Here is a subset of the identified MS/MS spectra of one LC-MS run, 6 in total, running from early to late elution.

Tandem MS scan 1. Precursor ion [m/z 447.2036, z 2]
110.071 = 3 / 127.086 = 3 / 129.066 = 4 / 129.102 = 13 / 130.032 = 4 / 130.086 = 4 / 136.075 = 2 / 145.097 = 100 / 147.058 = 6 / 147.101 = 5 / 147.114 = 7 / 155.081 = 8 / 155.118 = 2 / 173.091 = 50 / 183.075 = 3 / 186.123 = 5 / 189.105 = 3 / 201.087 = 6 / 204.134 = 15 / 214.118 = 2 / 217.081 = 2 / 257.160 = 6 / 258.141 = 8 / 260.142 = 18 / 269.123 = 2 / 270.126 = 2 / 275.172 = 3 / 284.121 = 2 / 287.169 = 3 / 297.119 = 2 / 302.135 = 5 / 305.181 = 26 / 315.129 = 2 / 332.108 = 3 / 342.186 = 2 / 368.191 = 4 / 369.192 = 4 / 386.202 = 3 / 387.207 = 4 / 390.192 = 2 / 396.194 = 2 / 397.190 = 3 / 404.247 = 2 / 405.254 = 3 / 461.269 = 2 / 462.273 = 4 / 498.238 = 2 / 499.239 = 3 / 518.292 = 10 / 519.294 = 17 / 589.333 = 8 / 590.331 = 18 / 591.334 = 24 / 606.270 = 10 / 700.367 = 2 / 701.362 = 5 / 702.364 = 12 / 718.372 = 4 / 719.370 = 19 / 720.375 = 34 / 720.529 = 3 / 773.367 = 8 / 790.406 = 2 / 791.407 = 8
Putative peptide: C[+71.0371]ISEDQK [90%]
Observed mass: 892.393 Da
Annotation: y1 at 147.114, y2 at 275.172, y3 at 390.192, y5 at 606.270, y6 at 719.370, y1-H2O at 129.102, y1-NH3 at 130.086, y2-H2O at 257.160, y2-NH3 at 258.141, b2-H2O at 270.126, a1 at 147.058, a2 at 260.142
Looks chimeric with: TAEAGGVTGK/2 at m/z 445.73, with b2 at 173.091, y2 at 204.134, b3 at 302.135, y3 at 305.181, y5 at 461.269, y6 at 518.292, y7 at 589.333, y8 at 718.372

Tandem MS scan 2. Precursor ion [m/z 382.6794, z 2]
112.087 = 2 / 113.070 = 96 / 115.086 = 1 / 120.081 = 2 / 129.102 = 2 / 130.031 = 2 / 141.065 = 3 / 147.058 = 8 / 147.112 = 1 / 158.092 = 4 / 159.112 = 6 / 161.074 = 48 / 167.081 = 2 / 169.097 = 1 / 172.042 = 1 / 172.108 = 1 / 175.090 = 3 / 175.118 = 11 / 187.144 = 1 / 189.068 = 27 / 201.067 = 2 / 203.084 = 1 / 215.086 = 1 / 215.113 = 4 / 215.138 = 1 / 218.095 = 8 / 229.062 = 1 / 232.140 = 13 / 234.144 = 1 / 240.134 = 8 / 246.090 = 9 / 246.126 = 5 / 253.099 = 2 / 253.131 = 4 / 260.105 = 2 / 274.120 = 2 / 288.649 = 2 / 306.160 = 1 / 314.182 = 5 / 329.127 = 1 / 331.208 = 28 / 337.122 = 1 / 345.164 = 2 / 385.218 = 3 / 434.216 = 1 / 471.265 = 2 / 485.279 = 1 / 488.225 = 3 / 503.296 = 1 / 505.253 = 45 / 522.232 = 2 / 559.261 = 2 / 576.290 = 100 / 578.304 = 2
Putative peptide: GMAC[+71.0371]VGR [90%]
Observed mass: 763.344 Da
Annotation: y1 at 175.118, y2 at 232.140, y3 at 331.208, y4 at 505.253, y4^2+ at 253.131, y5 at 576.290, y5^2+ at 288.649, b2 at 189.068, b3 at 260.105, y1-NH3 at 158.092, y2-NH3 at 215.113, y3-NH3 at 314.182, y4-NH3 at 488.225, y5-NH3 at 559.261, a2 at 161.074, int(MA-CO) at 175.090, int(MA) at 203.084, int(AC[+71.0371]-CO) at 218.095, int(AC[+71.0371]) at 246.090, int(C[+71.0371]V-CO) at 246.126, int(C[+71.0371]V) at 274.120, R-NH3 immonium at 112.087

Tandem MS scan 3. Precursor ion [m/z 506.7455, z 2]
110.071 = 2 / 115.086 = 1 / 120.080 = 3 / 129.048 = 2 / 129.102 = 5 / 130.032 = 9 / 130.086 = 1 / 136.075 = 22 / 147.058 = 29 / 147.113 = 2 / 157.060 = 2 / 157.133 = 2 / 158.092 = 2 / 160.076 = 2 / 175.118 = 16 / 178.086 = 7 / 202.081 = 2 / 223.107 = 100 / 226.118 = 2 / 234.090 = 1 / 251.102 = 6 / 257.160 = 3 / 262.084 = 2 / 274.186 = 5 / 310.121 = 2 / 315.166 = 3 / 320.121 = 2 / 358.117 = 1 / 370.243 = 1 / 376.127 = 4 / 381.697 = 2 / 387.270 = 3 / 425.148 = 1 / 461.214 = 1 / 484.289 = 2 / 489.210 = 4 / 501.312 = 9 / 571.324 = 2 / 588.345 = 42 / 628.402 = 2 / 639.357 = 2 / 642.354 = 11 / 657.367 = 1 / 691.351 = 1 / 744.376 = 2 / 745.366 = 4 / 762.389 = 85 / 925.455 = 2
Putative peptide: SYC[+71.0371]SNLVR [90%]
Observed mass: 1011.476 Da
Annotation: y1 at 175.118, y2 at 274.186, y3 at 387.270, y4 at 501.312, y5 at 588.345, y6 at 762.389, y6^2+ at 381.697, y7 at 925.455, b2 at 251.102, b3 at 425.148, y1-NH3 at 158.092, y2-NH3 at 257.160, y3-NH3 at 370.243, y4-NH3 at 484.289, y6-H2O at 744.376, y6-NH3 at 745.366, a2 at 223.107, int(SN) at 202.081, int(C[+71.0371]S-CO) at 234.090, int(C[+71.0371]S) at 262.084, int(SNL) at 315.166, int(C[+71.0371]SN-H2O) at 358.117, int(C[+71.0371]SN) at 376.127, int(C[+71.0371]SNL) at 489.210, Y immonium at 136.075

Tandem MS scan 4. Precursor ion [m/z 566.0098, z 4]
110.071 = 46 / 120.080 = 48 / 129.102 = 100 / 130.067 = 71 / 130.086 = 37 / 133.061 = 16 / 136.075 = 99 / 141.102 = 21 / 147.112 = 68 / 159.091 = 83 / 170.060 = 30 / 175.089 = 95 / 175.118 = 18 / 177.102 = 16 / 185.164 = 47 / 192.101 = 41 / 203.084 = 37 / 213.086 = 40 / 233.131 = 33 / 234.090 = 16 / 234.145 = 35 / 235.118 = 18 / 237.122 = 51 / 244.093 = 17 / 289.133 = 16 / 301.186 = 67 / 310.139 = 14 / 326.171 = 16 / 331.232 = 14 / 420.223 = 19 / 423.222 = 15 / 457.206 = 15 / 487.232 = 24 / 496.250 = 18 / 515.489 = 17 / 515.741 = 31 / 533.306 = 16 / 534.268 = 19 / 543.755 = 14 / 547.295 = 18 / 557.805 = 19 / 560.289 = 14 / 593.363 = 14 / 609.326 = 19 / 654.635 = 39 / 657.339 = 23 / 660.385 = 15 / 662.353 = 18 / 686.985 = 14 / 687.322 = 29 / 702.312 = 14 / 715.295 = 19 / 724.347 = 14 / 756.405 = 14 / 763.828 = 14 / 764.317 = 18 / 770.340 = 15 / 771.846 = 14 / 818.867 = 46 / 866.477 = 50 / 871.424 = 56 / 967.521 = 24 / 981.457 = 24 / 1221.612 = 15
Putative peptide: MAPPDLPHWQDC[+71.0371]HELWSK [90%]
Observed mass: 2260.010 Da
Annotation: y1 at 147.112, y2 at 234.145, y3 at 420.223, y4 at 533.306, y5 at 662.353, y7^2+ at 487.232, y11^2+ at 770.340, y12^2+ at 818.867, y15^2+ at 981.457, y15^3+ at 654.635, y16^3+ at 686.985, y16^4+ at 515.489, b2 at 203.084, y1-H2O at 129.102, y1-NH3 at 130.086, a2 at 175.089, int(PPD) at 310.139, int(PDL) at 326.171, int(PPDL) at 423.222, H immonium at 110.071, W immonium at 159.091, y16^4+ M+1 at 515.741, y16^3+ M+1 at 687.322

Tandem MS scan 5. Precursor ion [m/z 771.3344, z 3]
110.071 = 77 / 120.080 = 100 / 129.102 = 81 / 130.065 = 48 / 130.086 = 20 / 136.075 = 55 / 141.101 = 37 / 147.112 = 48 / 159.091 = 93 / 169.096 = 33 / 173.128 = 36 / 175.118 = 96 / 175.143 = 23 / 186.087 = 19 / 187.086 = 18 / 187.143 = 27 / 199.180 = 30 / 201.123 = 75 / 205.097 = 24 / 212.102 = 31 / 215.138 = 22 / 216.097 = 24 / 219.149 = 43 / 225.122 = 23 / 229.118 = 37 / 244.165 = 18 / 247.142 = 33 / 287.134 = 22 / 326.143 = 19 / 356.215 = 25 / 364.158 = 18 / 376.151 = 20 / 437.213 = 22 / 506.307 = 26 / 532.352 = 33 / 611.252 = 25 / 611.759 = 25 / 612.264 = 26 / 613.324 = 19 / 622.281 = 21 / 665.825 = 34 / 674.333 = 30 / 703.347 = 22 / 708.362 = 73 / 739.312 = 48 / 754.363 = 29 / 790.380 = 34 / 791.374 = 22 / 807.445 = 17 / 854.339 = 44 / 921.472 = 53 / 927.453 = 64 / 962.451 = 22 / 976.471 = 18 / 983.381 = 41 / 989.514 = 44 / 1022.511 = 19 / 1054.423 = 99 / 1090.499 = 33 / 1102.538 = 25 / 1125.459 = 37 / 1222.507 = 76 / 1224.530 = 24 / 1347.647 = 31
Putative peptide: VFLM[+15.9949]DPAWNPAAEDQC[+71.0371]FDR [90%]
Observed mass: 2310.981 Da
Annotation: y1 at 175.118, y3 at 437.213, y4 at 611.252, y5 at 739.312, y6 at 854.339, y7 at 983.381, y8 at 1054.423, y9 at 1125.459, y10 at 1222.507, y10^2+ at 611.759, b2 at 247.142, b5 at 622.281, b7 at 790.380, b8 at 976.471, b9 at 1090.499, a2 at 219.149, int(LM[+15.9949]D) at 376.151, int(PAAEDQ) at 612.264, F immonium at 120.080, W immonium at 159.091

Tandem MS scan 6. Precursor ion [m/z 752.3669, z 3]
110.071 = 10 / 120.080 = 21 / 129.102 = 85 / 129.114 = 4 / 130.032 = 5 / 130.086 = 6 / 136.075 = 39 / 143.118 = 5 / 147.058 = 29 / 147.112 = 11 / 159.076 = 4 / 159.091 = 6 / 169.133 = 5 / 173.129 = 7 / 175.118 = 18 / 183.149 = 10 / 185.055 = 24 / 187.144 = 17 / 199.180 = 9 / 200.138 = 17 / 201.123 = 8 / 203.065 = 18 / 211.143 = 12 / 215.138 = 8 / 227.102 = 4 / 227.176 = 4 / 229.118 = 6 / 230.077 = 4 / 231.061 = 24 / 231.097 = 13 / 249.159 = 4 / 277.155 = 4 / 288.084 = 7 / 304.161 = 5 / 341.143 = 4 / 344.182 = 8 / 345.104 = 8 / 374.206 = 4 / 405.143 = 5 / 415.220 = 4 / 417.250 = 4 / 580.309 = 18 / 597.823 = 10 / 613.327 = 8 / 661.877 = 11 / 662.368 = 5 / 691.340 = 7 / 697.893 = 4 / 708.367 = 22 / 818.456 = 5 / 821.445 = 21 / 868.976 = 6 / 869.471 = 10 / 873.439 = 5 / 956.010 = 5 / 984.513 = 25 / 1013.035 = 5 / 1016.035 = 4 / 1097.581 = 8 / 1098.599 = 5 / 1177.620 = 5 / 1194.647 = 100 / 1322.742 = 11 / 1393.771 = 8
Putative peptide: DDGGC[+71.0371]TELAKPLYLQYLER [90%]
Observed mass: 2254.079 Da
Annotation: y1 at 175.118, y2 at 304.161, y3 at 417.250, y4 at 580.309, y5 at 708.367, y6 at 821.445, y7 at 984.513, y8 at 1097.581, y9 at 1194.647, y9^2+ at 597.823, y10 at 1322.742, y10^2+ at 661.877, y11 at 1393.771, y13^2+ at 818.456, y14^2+ at 868.976, y15^2+ at 956.010, y17^2+ at 1013.035, b2 at 231.061, b3 at 288.084, b4 at 345.104, y5-NH3 at 691.340, y9-NH3 at 1177.620, a2 at 203.065, int(PL-CO) at 183.149, int(AK) at 200.138, int(PL) at 211.143, int(DGG) at 230.077, int(TE) at 231.097, int(LY-CO) at 249.159, int(LY) at 277.155, int(TEL) at 344.182, int(PLY) at 374.206, int(C[+71.0371]TE) at 405.143, int(TELA) at 415.220, R immonium at 129.114, Y immonium at 136.075, y14^2+ M+1 at 869.471

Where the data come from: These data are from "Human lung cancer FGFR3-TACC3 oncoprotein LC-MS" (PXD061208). The sample analysed here came from Homo sapiens. Proteins were cut into peptides with trypsin. Instrument used: Orbitrap Exploris 480. Fragmentation used: HCD.